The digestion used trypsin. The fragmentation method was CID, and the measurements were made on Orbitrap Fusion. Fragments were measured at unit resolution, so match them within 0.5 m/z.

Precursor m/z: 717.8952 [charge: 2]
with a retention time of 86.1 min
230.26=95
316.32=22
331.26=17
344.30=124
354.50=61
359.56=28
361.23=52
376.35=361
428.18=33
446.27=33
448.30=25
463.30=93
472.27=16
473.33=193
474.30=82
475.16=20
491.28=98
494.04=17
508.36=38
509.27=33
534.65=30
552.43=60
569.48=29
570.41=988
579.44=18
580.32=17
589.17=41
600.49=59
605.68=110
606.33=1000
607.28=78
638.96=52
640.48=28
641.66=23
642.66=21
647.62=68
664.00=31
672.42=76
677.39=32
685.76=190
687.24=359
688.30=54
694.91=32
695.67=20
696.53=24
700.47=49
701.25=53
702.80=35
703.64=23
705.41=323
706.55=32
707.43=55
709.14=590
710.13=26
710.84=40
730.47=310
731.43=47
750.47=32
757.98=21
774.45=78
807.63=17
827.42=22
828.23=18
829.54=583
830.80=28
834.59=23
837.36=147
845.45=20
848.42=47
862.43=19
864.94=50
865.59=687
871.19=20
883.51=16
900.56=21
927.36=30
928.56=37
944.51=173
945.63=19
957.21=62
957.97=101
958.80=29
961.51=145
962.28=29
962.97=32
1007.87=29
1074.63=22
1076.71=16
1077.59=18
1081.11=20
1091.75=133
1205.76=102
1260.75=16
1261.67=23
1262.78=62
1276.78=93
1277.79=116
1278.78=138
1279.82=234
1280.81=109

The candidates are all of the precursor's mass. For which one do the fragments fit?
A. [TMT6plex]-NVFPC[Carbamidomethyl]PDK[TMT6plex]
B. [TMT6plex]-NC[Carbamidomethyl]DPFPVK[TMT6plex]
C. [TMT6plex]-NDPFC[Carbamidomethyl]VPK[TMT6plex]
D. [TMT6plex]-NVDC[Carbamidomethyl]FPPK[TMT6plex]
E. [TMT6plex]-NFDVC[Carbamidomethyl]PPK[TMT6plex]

It's E: [TMT6plex]-NFDVC[Carbamidomethyl]PPK[TMT6plex].

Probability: 99%
Peak annotations:
  376.35 y1
  570.41 y3
  730.47 y4
  829.54 y5
  944.51 y6
  1091.75 y7
  344.30 b1
  491.28 b2
  606.33 b3
  705.41 b4
  865.59 b5
  552.43 y3-H2O
  1074.63 y7-NH3
  848.42 b5-NH3
  316.32 a1
  463.30 a2
  677.39 a4
  473.33 y2 or b2-H2O
  709.14 p-H2O++
  607.28 b3 isotope
  706.55 b4 isotope
  731.43 y4 isotope
  945.63 y6 isotope